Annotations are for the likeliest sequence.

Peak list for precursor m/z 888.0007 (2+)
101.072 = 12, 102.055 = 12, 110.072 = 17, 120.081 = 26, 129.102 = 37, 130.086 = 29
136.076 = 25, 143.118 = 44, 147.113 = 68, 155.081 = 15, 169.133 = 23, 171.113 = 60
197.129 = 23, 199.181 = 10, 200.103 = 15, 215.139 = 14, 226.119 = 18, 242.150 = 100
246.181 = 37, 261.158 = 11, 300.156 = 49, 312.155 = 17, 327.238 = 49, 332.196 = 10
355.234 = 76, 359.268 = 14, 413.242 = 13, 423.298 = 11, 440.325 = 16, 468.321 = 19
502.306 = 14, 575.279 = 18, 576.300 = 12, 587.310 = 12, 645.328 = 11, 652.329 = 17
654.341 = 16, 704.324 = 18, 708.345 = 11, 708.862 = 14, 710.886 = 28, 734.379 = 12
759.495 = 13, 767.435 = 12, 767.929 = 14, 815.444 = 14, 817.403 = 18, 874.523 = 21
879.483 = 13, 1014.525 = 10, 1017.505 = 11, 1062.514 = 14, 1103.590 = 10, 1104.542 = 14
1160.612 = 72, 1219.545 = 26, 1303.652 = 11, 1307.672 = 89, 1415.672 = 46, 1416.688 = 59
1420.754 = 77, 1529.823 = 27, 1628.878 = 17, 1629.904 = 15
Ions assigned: 147.11 y1 +K, 246.18 y2 +V, 359.27 y3 +L, 759.50 y6 +RML, 874.52 y7 +D, 1103.59 y9 +ND, 1160.61 y10 +G, 1307.67 y11 +F, 654.34 y11²⁺, 1420.75 y12 +L, 710.89 y12²⁺, 767.44 y13²⁺ +I, 242.15 b3 +AGL, 355.23 b4 +I, 468.32 b5 +L, 1303.65 b12, 652.33 b12²⁺, 708.86 b13²⁺ +L, 1529.82 b14 +L, 1628.88 b15 +V, 129.10 y1-H2O, 130.09 y1-NH3, 645.33 y11-H2O²⁺, 1629.90 y14-NH3, 815.44 y14-NH3²⁺, 101.07 a2, 327.24 a4, 440.33 a5, 879.48 prec-NH3²⁺, 120.08 Imm-F
ID: AGLILFGNDDRMLLVK (prob. 99%)
Modified residues: none | Molecular formula: C80H135N21O22S | Calculated mass: 1773.9811 Da | Share of listed intensity explained: 58% | Bonds covered: 11 of 15 | Protein: Cytosolic 10-formyltetrahydrofolate dehydrogenase (Aldh1l1, Q8R0Y6) | Location: 275-290 | Precursor neutral mass: 1773.987 Da
Another precursor seems to contribute: AVEIYASVAQLTPVDSEALENEANK [z=3] - 171.11 b2, 261.16 y2, 300.16 b3, 332.20 y3, 413.24 b4, 575.28 y5, 576.30 b5, 704.32 y6, 734.38 b7, 817.40 y7, 1219.55 y11, 1415.67 y13

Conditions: The sample analysed here came from Mus musculus. Conditions of this sample: strain: C57BL/10J; extract: SDS lysate, MED FASP LysC and trypsin digest. Enzyme used for proteolysis: trypsin. The mass spectrometer used was Q Exactive HF, with HCD as the fragmentation method.